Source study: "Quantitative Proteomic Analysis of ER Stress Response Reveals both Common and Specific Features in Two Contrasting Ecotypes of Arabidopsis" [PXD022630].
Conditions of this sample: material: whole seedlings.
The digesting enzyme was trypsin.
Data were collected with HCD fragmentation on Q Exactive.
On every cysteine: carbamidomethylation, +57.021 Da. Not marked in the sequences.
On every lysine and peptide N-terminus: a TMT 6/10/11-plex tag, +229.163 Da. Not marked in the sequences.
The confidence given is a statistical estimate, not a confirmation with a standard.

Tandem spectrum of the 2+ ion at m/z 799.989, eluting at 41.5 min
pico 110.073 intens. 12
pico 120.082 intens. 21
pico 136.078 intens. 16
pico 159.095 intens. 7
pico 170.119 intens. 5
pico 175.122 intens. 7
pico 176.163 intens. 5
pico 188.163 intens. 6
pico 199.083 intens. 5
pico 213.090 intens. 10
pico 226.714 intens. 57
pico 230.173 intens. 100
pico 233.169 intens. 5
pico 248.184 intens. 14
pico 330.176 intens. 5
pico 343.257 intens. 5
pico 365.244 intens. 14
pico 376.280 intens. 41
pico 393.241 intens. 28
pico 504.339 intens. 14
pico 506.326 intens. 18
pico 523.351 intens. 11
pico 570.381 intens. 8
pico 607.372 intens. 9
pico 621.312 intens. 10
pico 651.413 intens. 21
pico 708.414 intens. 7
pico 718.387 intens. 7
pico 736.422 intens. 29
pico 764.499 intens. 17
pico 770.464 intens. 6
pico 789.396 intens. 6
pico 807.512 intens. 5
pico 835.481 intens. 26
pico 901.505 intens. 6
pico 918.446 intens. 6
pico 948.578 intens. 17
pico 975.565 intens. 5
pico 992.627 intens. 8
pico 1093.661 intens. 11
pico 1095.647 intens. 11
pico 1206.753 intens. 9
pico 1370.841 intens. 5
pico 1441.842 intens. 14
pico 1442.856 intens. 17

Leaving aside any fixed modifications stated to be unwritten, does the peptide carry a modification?
No, nothing to report.

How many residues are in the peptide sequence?
Residue count: 9.

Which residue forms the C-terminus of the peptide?
Lysine, written K.

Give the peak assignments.
120.08 (imm. F), 136.08 (imm. Y), 230.17 (whole tag), 330.18 (int(TEV)), 365.24 (a1), 376.28 (y1), 393.24 (b1), 504.34 (y2), 506.33 (b2), 607.37 (b3), 651.41 (y3), 736.42 (b4), 764.50 (y4), 835.48 (b5), 948.58 (b6), 992.63 (y6), 1093.66 (y7), 1095.65 (b7), 1206.75 (y8)

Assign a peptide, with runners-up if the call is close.
YLTEVLFQK
Confidence in the match: 0.99